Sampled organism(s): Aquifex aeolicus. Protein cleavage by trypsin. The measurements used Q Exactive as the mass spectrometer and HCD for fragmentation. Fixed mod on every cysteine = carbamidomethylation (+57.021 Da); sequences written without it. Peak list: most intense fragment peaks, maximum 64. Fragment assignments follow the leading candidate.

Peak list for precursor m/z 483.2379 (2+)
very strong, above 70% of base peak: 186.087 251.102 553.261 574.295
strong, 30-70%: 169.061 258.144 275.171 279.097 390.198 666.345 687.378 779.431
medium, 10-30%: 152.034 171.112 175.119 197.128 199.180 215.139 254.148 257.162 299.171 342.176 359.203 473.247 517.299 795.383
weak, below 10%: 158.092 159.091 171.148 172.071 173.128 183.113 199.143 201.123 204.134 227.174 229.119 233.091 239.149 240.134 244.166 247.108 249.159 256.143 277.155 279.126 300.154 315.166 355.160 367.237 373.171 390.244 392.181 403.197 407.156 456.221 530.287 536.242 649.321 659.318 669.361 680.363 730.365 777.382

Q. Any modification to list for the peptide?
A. No reportable modification.

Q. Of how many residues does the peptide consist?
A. Length: 8 residues.

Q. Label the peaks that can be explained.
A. y1 (175.12); y3 (359.20); y4 (473.25); y5 (574.30); y6 (687.38); b2 (279.10); b3 (392.18); y1-NH3 (158.09); y3-NH3 (342.18); y4-NH3 (456.22); a2 (251.10)

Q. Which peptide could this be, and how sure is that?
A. DYITNPSR, firm